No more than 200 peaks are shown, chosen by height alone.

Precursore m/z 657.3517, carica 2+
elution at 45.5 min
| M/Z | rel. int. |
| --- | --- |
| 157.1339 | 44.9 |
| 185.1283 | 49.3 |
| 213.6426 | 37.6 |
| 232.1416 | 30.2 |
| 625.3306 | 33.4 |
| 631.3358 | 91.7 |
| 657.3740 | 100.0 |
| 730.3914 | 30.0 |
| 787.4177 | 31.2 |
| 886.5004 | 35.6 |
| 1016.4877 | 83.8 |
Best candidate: ALIDNGVYVHGR
Reliability: near certain, 99%
Formula: C58H92N18O17 | Calculated mass: 1312.6888 Da | Bond coverage: 6 of 11 | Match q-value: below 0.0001 | Residues the ladder does not order: A1-L2, D4-N5, Y8-H10, G11-R12
Annotated peaks:
y5	631.34
y9	1016.49
b2	185.13
a2	157.13
y7	787.42
y2	232.14
y6	730.39

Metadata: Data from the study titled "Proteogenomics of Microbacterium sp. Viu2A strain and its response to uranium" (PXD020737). Origin (species): Microbacterium sp. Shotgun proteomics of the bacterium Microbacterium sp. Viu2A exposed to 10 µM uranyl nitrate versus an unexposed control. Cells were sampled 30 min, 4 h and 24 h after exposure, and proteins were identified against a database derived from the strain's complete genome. Sample details: strain: Viu2A. Protease used: trypsin. Source instrument: Q Exactive HF.